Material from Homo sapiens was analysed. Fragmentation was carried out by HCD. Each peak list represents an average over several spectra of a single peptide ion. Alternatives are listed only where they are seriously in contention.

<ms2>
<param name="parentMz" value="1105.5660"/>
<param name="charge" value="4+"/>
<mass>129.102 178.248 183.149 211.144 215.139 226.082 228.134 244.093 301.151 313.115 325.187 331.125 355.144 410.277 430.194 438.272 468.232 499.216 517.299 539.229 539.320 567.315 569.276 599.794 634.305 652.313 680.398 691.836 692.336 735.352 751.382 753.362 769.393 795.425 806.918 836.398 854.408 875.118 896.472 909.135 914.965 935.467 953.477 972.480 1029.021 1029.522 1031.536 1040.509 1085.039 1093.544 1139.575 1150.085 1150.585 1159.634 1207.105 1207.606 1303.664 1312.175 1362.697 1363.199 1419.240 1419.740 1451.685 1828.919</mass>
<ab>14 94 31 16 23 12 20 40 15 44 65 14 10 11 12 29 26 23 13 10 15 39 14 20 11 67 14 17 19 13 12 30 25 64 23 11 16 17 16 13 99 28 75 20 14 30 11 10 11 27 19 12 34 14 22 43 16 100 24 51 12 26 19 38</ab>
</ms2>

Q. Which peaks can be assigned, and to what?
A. 517.30: y(4), 1031.54: y(8), 1159.63: y(9), 1828.92: y(15), 914.97: y(15)^2, 972.48: y(16)^2, 1029.02: y(17)^2, 1093.54: y(18)^2, 1150.09: y(19)^2, 1207.11: y(20)^2, 1312.18: y(22)^2, 875.12: y(22)^3, 1362.70: y(23)^2, 1419.24: y(24)^2, 539.23: b(5), 652.31: b(6), 753.36: b(7), 854.41: b(8), 953.48: b(9), 1040.51: b(10), 1139.58: b(11), 129.10: y(1)-H2O, 1085.04: y(18)-NH3^2, 1303.66: y(22)-NH3^2, 634.31: b(6)-H2O, 735.35: b(7)-H2O, 836.40: b(8)-H2O, 935.47: b(9)-H2O, 1451.69: b(14)-H2O, 183.15: internal PL-CO, 211.14: internal PL, 215.14: internal IT, 226.08: internal NE-H2O, 228.13: internal LN, 244.09: internal NE, 301.15: internal SVN, 313.12: internal NES-H2O, 325.19: internal PLN, 331.13: internal NES, 355.14: internal PPC(cam), 430.19: internal SVNE, 438.27: internal PLNL, 468.23: internal PPC(cam)I, 567.32: internal PLNLE, 569.28: internal PPC(cam)IT, 680.40: internal PLNLEI, 1029.52: y(17)^2 isotope, 1207.61: y(20)^2 isotope, 1363.20: y(23)^2 isotope, 1419.74: y(24)^2 isotope

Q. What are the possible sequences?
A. PSPPC(cam)ITTVSVNESLLTPLNLEIDPNAQC(cam)VKQEEKEQIK 0.99